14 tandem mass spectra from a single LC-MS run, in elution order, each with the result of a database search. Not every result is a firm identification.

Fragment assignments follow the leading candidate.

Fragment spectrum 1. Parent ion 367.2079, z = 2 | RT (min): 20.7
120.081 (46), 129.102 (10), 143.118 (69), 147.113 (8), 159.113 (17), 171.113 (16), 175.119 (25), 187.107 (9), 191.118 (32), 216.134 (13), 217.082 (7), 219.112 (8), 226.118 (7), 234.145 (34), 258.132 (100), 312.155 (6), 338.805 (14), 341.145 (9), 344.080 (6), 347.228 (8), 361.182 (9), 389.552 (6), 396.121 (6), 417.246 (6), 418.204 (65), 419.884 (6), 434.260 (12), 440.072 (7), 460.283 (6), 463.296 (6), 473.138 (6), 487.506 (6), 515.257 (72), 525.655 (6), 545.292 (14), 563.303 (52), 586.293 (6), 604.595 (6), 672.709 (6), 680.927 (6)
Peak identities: y1-H2O = 129.102, a2 = 143.118, y1 = 147.113, b2 = 171.113, y2-H2O = 216.134, y2 = 234.145, y3 = 347.228, y4 = 434.260, y5-H2O = 545.292, y5 = 563.303
Match: AVESLSK, probability 98%
Error: -0.7 ppm; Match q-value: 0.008; Neutral mass: 732.401 Da

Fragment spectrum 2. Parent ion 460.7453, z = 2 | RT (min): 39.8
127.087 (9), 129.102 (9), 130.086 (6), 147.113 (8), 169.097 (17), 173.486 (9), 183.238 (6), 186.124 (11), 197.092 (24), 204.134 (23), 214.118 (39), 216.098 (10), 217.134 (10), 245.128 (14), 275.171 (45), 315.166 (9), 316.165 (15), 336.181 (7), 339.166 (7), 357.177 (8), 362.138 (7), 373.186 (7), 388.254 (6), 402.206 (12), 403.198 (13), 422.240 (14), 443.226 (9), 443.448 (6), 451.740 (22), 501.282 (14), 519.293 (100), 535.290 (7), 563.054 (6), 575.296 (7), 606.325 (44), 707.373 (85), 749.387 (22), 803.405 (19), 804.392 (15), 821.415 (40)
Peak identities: y1-H2O = 129.102, y1-NH3 = 130.086, y1 = 147.113, a2 = 186.124, b2-NH3 = 197.092, y2 = 204.134, b2 = 214.118, internal NT = 216.098, internal PF-CO = 217.134, internal PF = 245.128, y3 = 275.171, b3 = 315.166, internal PFA = 316.165, internal PFAG = 373.186, internal SPFA = 403.198, y4 = 422.240, parent-H2O++ = 451.740, y5 = 519.293, y6 = 606.325, y7 = 707.373, y8-H2O = 803.405, y8-NH3 = 804.392, y8 = 821.415
Match: VNTSPFAGK, probability 99%
Error: -0.3 ppm; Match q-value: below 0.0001; Neutral mass: 919.476 Da

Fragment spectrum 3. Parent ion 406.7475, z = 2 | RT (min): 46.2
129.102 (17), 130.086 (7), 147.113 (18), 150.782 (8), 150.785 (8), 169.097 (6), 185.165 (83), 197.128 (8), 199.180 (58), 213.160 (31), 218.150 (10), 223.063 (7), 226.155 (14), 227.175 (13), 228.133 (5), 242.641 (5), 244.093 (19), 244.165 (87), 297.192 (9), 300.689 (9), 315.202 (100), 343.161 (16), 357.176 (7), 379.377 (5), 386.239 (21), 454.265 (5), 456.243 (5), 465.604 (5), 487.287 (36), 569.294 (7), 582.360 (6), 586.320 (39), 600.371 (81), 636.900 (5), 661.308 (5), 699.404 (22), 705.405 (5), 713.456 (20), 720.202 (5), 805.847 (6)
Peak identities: y1-H2O = 129.102, y1-NH3 = 130.086, y1 = 147.113, a2 = 199.180, y2-H2O = 226.155, b2 = 227.175, y2 = 244.165, internal NEV = 343.161, internal LNE = 357.176, y4-H2O = 454.265, internal LNEV = 456.243, y5-NH3 = 569.294, y5 = 586.320, y6 = 699.404
Match: LLNEVPK, probability 98%
Error: +0.1 ppm; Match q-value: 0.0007; Neutral mass: 811.480 Da

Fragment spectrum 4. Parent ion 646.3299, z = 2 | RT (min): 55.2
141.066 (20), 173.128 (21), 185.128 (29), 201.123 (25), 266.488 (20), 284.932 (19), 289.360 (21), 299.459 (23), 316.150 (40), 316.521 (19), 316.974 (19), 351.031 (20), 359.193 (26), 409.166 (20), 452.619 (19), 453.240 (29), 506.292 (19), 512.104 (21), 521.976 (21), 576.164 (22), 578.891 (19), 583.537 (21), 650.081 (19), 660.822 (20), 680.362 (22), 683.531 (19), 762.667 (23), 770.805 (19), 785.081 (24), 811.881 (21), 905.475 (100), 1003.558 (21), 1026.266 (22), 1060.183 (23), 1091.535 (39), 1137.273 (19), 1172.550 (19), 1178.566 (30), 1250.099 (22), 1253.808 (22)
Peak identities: a2 = 173.128, b2 = 201.123, b3 = 316.150, y8++ = 453.240, y6 = 680.362, y8 = 905.475, y10 = 1091.535, y11 = 1178.566
Match: LSDAPQAALYDK, probability 90%
Error: -0.3 ppm; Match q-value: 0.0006; Neutral mass: 1290.645 Da

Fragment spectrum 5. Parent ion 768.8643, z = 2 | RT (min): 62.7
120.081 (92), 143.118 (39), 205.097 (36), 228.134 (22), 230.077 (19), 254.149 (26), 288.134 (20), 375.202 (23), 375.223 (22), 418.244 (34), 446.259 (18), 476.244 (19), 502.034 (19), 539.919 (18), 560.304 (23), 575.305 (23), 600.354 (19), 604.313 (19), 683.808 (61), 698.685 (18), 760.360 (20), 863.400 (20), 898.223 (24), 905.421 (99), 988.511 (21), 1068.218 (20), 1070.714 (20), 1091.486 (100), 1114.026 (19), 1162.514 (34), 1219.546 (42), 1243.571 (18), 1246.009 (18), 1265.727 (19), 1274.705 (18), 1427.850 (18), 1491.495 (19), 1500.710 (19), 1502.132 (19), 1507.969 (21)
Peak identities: Imm-F = 120.081, a2 = 143.118, internal FG = 205.097, b4 = 375.202, y3 = 375.223, y4 = 446.259, y5 = 575.305, y13++ = 683.808, parent-NH3++ = 760.360, y8 = 905.421, b12 = 1162.514, y12 = 1219.546, b13-H2O = 1243.571
Match: GLFGAGESQDEAVEK, probability 99%
Error: +2.4 ppm; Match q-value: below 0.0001; Neutral mass: 1535.714 Da

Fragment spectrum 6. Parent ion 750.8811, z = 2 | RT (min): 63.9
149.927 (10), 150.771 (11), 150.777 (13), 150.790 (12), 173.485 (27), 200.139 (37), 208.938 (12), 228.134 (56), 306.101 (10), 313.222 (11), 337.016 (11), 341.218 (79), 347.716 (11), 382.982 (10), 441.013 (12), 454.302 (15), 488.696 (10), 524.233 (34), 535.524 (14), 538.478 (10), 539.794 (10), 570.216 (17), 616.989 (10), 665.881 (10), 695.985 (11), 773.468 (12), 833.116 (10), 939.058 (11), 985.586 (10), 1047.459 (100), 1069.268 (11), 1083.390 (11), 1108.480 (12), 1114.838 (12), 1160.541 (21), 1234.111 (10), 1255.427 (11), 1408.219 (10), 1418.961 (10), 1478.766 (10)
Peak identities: a2 = 200.139, b2 = 228.134, a3 = 313.222, b3 = 341.218, b4 = 454.302, y11++ = 524.233, y11 = 1047.459, y12 = 1160.541
Match: NLILPGGGEGDTTEK, probability 60%
Neutral mass: 1499.748 Da

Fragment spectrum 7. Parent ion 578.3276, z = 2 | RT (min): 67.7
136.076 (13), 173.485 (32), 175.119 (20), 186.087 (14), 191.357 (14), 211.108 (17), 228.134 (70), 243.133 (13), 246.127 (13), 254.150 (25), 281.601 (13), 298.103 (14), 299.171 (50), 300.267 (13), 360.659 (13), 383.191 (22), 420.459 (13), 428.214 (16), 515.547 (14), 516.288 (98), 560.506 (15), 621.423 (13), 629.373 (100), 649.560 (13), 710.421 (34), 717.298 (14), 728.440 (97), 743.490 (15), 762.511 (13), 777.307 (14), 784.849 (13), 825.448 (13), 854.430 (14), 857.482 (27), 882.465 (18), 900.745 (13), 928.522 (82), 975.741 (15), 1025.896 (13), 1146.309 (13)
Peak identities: y1 = 175.119, internal NA = 186.087, b2-NH3 = 211.108, b2 = 228.134, b3 = 299.171, b4 = 428.214, y5 = 516.288, y6 = 629.373, y7 = 728.440, y8 = 857.482, b9 = 882.465, y9 = 928.522
Match: LNAEVLGNAVR, probability 99%
Error: -0.1 ppm; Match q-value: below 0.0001; Neutral mass: 1154.641 Da

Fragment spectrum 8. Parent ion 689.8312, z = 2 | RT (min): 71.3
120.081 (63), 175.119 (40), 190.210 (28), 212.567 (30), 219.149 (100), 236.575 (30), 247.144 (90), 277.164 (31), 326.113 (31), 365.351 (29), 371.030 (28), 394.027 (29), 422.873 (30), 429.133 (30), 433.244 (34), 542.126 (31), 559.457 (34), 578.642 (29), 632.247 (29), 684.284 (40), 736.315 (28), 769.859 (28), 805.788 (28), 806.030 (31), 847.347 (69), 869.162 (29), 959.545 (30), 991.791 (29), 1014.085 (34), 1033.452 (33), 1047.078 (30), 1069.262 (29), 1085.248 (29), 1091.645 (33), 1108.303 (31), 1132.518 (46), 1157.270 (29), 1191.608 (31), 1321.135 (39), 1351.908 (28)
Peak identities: Imm-F = 120.081, a2 = 219.149, b2 = 247.144, b4 = 433.244, y6 = 684.284, y7 = 847.347, y9 = 1033.452, y10 = 1132.518
Match: VFVSVYSDDYGK, probability 90%
Error: +1.9 ppm; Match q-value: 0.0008; Neutral mass: 1377.648 Da

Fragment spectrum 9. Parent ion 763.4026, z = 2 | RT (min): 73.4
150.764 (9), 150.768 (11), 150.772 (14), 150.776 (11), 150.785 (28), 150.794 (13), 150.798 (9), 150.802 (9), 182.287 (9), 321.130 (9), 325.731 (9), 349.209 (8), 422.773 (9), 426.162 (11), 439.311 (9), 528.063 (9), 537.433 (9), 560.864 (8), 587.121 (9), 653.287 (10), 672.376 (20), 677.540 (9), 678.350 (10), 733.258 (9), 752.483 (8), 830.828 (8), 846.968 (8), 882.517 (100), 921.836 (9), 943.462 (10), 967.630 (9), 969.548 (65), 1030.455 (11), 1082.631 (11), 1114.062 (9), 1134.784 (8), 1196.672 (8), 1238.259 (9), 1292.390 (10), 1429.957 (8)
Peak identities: b5-H2O = 426.162, y7 = 672.376, y9 = 882.517, y10 = 969.548, y11 = 1082.631, y13 = 1196.672
Match: EAEGGLSPLGAAVQAR, probability 90%
Error: +0.7 ppm; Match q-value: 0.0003; Neutral mass: 1524.791 Da

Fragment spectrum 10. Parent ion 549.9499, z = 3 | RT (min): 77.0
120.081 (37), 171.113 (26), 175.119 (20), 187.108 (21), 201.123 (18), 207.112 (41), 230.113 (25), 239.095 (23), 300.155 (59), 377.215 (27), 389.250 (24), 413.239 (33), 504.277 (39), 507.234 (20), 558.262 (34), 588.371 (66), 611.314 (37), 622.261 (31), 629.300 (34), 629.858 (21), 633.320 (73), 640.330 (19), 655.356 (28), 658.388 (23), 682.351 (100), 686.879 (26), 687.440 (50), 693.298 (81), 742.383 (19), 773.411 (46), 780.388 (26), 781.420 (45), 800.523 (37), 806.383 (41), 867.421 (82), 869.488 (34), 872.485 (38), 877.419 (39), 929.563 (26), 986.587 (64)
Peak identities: y1 = 175.119, a2 = 201.123, y4 = 507.234, y5-CH4SO = 558.262, y5 = 622.261, y6-CH4SO = 629.300, b7-H2O = 640.330, y6 = 693.298, y7-CH4SO = 742.383, y7 = 806.383, y8 = 877.419
Match: VEGAITSIALADM[Oxidation]NAR, probability 90%
Error: -1.2 ppm; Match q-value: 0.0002; Neutral mass: 1646.828 Da
Likely co-fragmented peptide: LERPDAVSFEDTLR [z=3] - y3 = 389.250, y4 = 504.277, b5 = 611.314, y5 = 633.320, b6 = 682.351, y6 = 780.388, b7 = 781.420, y7 = 867.421

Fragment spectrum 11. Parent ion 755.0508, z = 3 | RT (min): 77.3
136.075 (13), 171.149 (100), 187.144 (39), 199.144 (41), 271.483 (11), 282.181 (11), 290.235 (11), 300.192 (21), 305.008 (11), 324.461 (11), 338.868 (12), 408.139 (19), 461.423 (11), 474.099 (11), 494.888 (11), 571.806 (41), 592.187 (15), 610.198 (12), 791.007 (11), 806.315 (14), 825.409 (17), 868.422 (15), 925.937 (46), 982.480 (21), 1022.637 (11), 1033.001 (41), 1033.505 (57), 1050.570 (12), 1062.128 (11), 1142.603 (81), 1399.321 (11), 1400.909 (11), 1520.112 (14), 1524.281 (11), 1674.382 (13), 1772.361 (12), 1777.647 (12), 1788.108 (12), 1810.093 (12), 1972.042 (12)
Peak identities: Imm-Y = 136.075, a2 = 171.149, b2 = 199.144, b3-H2O = 282.181, b3 = 300.192, internal YED = 408.139, y10++ = 571.806, y15++ = 868.422, y16++ = 925.937, y17++ = 982.480, y18++ = 1033.001, y18++ iso1 = 1033.505, y10 = 1142.603
Match: VVTIDSYEDVPENDEVALKK, probability 90%
Error: +1.7 ppm; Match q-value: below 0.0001; Neutral mass: 2262.131 Da

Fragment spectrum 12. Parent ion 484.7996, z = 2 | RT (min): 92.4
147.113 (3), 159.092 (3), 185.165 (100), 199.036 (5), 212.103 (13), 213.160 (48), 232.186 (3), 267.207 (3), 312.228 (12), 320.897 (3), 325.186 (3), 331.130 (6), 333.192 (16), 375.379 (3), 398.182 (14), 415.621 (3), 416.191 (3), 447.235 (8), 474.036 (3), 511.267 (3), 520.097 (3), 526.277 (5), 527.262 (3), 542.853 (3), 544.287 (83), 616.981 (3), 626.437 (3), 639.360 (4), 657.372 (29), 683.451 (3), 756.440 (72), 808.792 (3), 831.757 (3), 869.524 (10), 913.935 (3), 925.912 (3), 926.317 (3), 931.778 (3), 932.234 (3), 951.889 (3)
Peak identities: y1 = 147.113, Imm-W = 159.092, a2 = 185.165, internal PN = 212.103, b2 = 213.160, b3 = 312.228, internal LPN = 325.186, y2 = 333.192, internal PNW = 398.182, y3 = 447.235, internal LPNW = 511.267, y4-H2O = 526.277, y4-NH3 = 527.262, y4 = 544.287, y5 = 657.372, y6 = 756.440, y7 = 869.524
Match: VLVLPNWK, probability 99%
Error: -0.9 ppm; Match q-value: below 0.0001; Neutral mass: 967.585 Da

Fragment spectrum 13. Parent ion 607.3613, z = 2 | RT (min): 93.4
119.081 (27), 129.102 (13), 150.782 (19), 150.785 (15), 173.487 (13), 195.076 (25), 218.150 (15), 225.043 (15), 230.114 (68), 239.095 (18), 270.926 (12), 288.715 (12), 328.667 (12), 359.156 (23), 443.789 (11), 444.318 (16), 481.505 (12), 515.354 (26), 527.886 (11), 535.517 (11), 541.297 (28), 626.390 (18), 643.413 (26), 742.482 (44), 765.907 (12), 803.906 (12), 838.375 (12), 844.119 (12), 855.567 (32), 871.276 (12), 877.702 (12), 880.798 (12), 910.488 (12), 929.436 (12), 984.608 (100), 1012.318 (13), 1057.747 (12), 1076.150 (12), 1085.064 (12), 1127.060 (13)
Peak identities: y1-H2O = 129.102, y2 = 218.150, b2 = 230.114, b3 = 359.156, y4 = 444.318, y5 = 515.354, y6-NH3 = 626.390, y6 = 643.413, y7 = 742.482, y8 = 855.567, y9 = 984.608
Match: TQELVQALLAK, probability 99%
Error: +0.2 ppm; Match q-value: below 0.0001; Neutral mass: 1212.708 Da

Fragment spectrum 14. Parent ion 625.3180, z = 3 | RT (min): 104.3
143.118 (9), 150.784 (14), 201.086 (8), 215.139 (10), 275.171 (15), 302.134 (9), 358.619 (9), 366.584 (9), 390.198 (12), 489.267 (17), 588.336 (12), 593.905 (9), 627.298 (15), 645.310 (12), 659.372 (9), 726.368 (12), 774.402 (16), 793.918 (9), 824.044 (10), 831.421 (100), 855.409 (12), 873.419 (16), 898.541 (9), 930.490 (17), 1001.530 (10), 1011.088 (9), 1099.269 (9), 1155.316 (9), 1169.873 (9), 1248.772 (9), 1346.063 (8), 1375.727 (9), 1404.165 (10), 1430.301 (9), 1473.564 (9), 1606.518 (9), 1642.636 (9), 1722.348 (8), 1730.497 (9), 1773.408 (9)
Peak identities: internal EA = 201.086, a2 = 215.139, y3 = 275.171, internal TEA = 302.134, y4 = 390.198, y5 = 489.267, y6 = 588.336, b6-H2O = 627.298, b6 = 645.310, y7 = 659.372, b7-H2O = 726.368, y8 = 774.402, y9 = 831.421, b8-H2O = 855.409, b8 = 873.419, y10 = 930.490, y11 = 1001.530
Match: ELTTEAVEAVGDAVVDGAK, probability 99%
Error: +0.3 ppm; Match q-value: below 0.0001; Neutral mass: 1872.932 Da

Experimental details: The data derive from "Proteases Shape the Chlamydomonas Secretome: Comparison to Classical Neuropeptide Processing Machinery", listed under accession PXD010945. Species: Chlamydomonas reinhardtii. Proteins were subjected to digestion with trypsin. The instrument used was Orbitrap Fusion.